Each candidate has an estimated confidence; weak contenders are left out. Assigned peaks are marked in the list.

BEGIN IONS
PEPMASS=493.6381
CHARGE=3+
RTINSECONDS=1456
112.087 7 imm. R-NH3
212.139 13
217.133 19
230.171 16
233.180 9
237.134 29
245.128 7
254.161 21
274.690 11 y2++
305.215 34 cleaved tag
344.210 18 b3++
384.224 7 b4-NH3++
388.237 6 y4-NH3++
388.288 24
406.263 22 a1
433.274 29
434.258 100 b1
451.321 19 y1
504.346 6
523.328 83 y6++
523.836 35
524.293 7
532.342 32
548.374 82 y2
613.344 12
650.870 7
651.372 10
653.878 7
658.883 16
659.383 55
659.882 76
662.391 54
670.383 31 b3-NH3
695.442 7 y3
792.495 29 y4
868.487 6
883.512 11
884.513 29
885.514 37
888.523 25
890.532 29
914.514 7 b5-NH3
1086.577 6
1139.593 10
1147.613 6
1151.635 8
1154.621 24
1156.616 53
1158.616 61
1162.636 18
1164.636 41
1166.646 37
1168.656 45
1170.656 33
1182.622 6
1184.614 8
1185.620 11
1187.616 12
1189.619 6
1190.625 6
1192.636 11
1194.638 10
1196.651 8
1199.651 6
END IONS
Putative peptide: (tmtpro)-EPRPFPK(tmtpro)
Probability correct: 0.99
Elemental formula: C57[13C]14H113N13[15N]4O16
Error: +1.5 ppm
Share of listed intensity explained: 31%
Cleavages seen: 5 of 6
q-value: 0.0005
Taxon: Homo sapiens
Neutral mass: 1477.892 Da
Residues the ladder does not order: P2-R3

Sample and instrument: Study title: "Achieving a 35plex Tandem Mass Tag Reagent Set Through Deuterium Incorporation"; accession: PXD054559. The material is from Homo sapiens. The protein sample was treated with trypsin for digestion. Spectra were acquired by HCD fragmentation.